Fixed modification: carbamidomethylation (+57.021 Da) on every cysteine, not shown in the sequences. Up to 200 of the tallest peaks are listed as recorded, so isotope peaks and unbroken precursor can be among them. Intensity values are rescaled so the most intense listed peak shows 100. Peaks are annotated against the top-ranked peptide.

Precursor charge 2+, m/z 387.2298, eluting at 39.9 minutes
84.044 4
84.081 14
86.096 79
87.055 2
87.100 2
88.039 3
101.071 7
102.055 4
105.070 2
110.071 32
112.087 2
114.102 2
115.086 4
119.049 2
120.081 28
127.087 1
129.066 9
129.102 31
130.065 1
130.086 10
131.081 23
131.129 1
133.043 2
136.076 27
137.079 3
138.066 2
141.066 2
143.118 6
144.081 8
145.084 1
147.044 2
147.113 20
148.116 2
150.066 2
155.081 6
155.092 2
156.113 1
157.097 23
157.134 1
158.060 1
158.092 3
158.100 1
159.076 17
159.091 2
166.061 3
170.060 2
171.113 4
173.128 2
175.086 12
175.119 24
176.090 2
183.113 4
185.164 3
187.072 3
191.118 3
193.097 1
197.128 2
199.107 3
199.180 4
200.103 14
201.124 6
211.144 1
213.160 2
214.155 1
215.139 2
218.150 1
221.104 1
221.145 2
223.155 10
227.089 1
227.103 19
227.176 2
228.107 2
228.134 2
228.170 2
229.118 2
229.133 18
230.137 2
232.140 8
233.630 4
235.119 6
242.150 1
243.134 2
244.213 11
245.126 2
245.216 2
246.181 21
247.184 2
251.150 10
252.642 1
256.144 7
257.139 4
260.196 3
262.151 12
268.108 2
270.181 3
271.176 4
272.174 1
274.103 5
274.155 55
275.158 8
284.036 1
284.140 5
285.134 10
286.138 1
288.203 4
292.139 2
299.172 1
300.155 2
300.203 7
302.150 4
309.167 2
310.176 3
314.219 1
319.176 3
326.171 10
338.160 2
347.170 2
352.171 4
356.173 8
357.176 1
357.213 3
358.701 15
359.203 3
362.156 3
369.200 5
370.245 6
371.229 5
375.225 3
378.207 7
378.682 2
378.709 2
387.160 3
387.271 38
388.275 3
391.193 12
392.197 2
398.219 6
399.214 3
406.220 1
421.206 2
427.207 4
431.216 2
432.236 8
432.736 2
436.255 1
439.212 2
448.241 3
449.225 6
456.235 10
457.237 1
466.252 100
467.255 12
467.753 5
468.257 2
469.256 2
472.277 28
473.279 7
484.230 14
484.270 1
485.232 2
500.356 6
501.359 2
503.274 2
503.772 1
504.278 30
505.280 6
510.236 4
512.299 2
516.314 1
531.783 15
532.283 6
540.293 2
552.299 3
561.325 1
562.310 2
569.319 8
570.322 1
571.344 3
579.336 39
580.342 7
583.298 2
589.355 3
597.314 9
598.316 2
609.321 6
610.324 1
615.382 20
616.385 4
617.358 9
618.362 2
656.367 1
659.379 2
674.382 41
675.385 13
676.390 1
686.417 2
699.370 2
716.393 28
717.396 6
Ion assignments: y1 +R (175.12), y2 +S (262.15), y3 +E (391.19), y4 +L (504.28), y4 2+ (252.64), y5 +I (617.36), y6 +G (674.38), b2 +VG (157.10), b3 +I (270.18), y1-NH3 (158.09), y2-NH3 (245.13), y6-H2O (656.37), a2 (129.10), immonium E-H2O (84.04), immonium L/I (86.10), immonium E (102.06), immonium R-NH3 (112.09), immonium L/I iso1 (87.10), y3 iso1 (392.20), y4 iso1 (505.28), y5 iso1 (618.36), y6 iso1 (675.39), y6 iso2 (676.39)
Likeliest peptide: VGILESR
Certainty: 70%
Next best: VGLTDIR (25%)
The evidence is split between these peptides.
Observed mass: 772.445 Da
Further peaks fit a co-eluting peptide: VGAAFHLPHGR, charge 3, m/z 387.88; its peaks: b3 (228.13), y2 (232.14), b4 (299.17), y3 (369.20), y4 (466.25), y5 (579.34), b6 (583.30), y6 (716.39)

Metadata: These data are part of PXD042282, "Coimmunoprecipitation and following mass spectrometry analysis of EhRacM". Sampled organism(s): Entamoeba histolytica HM-1:IMSS. Sample details: strain: HM-1:IMSS; material: trophozoites; genotype: HA-EhRacM overexpression; treatment: DSP crosslinking; medium: BIS medium; extract: anti-HA co-immunoprecipitation eluate. Protein digestion was performed with trypsin. Run on Orbitrap Fusion Lumos.